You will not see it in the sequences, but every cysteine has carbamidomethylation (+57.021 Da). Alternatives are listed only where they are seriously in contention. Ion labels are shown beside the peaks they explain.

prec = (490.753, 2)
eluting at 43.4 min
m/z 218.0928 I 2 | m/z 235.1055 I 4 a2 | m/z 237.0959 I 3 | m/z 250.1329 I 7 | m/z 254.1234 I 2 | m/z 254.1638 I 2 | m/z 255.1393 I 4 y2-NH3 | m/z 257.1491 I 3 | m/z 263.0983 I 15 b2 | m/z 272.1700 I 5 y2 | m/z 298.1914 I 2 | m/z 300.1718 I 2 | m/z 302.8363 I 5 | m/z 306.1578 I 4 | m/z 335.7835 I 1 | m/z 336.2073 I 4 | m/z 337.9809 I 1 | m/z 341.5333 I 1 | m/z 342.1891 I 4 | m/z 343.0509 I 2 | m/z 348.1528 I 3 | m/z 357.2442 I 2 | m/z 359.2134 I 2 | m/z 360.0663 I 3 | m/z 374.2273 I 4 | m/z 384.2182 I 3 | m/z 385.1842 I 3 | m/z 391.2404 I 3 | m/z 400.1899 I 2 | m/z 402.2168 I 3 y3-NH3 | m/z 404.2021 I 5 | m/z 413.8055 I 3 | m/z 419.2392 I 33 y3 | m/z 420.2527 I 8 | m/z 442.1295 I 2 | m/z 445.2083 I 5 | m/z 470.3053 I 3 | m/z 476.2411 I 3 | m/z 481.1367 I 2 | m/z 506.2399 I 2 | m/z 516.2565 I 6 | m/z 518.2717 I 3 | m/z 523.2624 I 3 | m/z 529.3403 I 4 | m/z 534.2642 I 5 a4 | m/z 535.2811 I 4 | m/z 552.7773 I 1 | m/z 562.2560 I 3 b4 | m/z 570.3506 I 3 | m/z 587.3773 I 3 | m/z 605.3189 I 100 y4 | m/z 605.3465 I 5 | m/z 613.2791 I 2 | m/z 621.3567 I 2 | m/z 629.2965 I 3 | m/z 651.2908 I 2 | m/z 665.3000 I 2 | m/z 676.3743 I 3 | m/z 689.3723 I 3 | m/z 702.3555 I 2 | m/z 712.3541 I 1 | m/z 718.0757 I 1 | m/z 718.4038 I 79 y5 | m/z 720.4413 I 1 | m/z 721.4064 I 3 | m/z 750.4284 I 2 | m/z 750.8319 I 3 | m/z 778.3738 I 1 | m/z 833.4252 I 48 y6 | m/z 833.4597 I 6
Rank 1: FDLWFPR
Chance of being right: 99%
Chemical formula: C50H65N11O10
Theoretical neutral mass: 979.4916 Da
Matched intensity: 64%
Bond coverage: 5 of 6
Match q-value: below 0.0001
Precursor neutral mass: 979.491 Da
Order taken from the database: P6-R7

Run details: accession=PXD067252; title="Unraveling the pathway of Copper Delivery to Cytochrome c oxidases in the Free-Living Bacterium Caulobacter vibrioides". Origin (species): Caulobacter vibrioides NA1000. Conditions of this sample: strain: NA1000; material: whole cells. The digesting enzyme was trypsin. Acquisition was done on timsTOF Pro.